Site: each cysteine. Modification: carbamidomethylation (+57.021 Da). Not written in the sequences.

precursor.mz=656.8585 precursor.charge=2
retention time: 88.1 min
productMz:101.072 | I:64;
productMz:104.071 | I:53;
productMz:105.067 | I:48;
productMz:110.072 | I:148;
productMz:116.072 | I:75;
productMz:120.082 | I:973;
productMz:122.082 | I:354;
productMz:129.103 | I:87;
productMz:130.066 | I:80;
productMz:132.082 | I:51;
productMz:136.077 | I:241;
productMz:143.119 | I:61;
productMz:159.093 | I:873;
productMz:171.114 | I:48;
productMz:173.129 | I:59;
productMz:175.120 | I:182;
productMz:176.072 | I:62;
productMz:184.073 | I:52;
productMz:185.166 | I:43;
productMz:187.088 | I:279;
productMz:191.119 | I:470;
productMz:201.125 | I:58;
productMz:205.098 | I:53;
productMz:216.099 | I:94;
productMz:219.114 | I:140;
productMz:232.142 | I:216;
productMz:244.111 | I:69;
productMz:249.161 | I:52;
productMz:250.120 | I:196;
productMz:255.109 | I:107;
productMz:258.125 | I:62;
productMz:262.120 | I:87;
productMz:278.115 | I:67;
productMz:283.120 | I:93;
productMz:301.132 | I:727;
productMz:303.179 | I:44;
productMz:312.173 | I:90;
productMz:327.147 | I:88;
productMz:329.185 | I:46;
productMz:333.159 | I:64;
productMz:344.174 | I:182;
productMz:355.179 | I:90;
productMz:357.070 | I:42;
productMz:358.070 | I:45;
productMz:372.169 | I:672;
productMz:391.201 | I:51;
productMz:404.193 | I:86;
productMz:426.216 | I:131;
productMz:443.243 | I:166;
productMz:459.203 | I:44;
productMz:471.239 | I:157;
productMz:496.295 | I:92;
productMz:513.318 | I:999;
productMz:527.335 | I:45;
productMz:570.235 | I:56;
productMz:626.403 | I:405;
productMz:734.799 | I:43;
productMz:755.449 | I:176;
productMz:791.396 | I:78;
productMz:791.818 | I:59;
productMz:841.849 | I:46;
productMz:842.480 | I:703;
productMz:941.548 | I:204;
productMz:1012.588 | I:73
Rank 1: GGWAVSEIPLQR
Posterior probability: 99%
Modified residues: none; Chemical formula: C59H93N17O17; Backbone bonds with an ion: 8 of 11; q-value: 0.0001; Measured neutral mass: 1311.702 Da; Order not shown by the fragments: G1-W3, P9-L10
Peak labels: 101.072 [immonium Q], 143.119 [internal AV-CO], 159.093 [immonium W], 171.114 [internal AV], 175.120 [y1], 244.111 [internal GW], 258.125 [internal WA], 283.120 [b3-H2O], 301.132 [b3], 303.179 [y2], 344.174 [a4], 372.169 [b4], 443.243 [a5], 471.239 [b5], 496.295 [y4-NH3], 513.318 [y4], 626.403 [y5], 755.449 [y6], 842.480 [y7], 941.548 [y8], 1012.588 [y9]

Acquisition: The study's record names Ixodes scapularis and Oryctolagus cuniculus. The sample: extract: urea protein extract, trypsin digest. Protease used: trypsin. The instrument in this experiment was Q Exactive HF.